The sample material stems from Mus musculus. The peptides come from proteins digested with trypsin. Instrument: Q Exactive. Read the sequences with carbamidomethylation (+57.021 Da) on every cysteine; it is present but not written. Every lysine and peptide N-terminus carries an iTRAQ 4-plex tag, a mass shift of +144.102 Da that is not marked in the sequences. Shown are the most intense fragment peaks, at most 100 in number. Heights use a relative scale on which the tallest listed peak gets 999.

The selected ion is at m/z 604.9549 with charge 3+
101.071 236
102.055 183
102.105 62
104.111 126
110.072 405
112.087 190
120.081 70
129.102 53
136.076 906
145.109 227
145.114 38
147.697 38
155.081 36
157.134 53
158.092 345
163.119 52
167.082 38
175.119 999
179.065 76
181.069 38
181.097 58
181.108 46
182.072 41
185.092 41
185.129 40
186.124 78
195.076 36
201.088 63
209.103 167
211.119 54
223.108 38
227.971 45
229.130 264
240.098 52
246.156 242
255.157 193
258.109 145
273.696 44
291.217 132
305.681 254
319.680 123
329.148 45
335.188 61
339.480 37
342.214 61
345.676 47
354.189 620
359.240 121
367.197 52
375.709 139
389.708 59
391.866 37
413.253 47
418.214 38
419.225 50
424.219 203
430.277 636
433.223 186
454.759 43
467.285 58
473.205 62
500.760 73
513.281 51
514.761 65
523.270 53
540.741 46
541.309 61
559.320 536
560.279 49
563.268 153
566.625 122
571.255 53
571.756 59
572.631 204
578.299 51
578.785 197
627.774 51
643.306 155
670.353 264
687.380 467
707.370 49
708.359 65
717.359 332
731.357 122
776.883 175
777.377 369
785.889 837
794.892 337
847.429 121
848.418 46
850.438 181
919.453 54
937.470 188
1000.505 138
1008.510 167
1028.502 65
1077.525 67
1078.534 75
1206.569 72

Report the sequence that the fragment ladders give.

The neutral mass calculated from the precursor m/z 604.9549 and charge 3+ is 1811.843 Da.

Series: y; read from: C-terminus; start: water plus a proton (19.018):
y1 175.119: +156.101 = R
y2 246.156: +71.037 = A
y3 359.240: +113.084 = L/I
y4 430.277: +71.037 = A
y5 559.320: +129.043 = E
y6 687.380: +128.060 = Q
y7 850.438: +163.058 = Y
y8 937.470: +87.032 = S
y9 1008.510: +71.040 = A
From: last y ion; to: whole peptide (MH+); difference: 804.34 = an unread stretch

From these steps alone: (804.34 Da)ASYQEALAR. Any L could be I.

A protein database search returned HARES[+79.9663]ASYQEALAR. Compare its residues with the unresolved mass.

804.34 = [+144.1021]-HARES[+79.9663] (calculated 804.340)
Whole peptide: calculated 1811.844 Da, measured 1811.843.

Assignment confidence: 99%
Fragment ions: 175.119 y1; 246.156 y2; 359.240 y3; 430.277 y4; 559.320 y5; 687.380 y6; 850.438 y7; 937.470 y8; 1008.510 y9; 255.157 b3²⁺; 319.680 b4²⁺; 627.774 b9²⁺; 158.092 y1-NH3; 229.130 y2-NH3; 342.214 y3-NH3; 413.253 y4-NH3; 541.309 y5-H2O; 670.353 y6-NH3; 335.188 y6-H2O²⁺; 1077.525 y10-H3PO4; 1206.569 y11-H3PO4; 717.359 y13-H3PO4²⁺; 707.370 b5-H3PO4; 354.189 b5-H3PO4²⁺; 389.708 b6-H3PO4²⁺; 433.223 b7-H3PO4²⁺; 473.205 b7-H2O²⁺; 1028.502 b8-H3PO4; 514.761 b8-H3PO4²⁺; 578.785 b9-H3PO4²⁺; 643.306 b10-H3PO4²⁺; 157.134 int. AL-CO; 185.129 int. AL; 201.088 int. EA; 240.098 int. QE-H2O; 258.109 int. QE; 329.148 int. QEA; 101.071 Q immonium; 102.055 E immonium; 110.072 H immonium; 112.087 R-NH3 immonium; 136.076 Y immonium; 145.109 intact tag; 1078.534 y10-H3PO4 isotope